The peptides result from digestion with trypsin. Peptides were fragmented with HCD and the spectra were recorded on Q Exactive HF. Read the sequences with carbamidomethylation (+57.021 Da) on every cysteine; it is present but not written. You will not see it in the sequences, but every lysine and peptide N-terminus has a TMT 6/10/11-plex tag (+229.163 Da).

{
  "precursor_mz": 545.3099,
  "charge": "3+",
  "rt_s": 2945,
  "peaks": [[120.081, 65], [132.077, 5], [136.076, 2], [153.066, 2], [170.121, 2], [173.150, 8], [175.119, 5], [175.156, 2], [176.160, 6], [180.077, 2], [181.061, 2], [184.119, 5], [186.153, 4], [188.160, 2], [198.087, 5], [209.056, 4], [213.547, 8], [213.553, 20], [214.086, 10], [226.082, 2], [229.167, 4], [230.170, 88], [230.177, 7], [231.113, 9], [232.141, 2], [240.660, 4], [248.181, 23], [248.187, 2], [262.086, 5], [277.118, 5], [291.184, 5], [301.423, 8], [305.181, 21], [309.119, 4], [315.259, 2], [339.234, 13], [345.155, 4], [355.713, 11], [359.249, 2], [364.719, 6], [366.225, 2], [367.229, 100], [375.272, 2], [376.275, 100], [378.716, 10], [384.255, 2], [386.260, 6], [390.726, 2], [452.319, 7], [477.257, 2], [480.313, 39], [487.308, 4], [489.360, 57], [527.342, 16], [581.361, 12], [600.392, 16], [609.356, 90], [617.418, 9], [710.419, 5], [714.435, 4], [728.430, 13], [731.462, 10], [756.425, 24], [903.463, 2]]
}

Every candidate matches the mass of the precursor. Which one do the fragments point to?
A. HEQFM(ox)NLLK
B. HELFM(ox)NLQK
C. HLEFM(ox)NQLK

HLEFM(ox)NQLK, candidate C. b and y ions that find a matching peak: 4 for A, 10 for B and 13 for C.

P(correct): 0.99
Peak labels:
376.275: y1+
489.360: y2+
617.418: y3+
731.462: y4+
367.229: b1+
184.119: b1++
480.313: b2+
240.660: b2++
609.356: b3+
305.181: b3++
756.425: b4+
378.716: b4++
903.463: b5+
359.249: y1-NH3+
600.392: y3-NH3+
714.435: y4-NH3+
339.234: a1+
452.319: a2+
581.361: a3+
728.430: a4+
262.086: internal M(ox)N
277.118: internal EF
120.081: immonium F
230.170: whole tag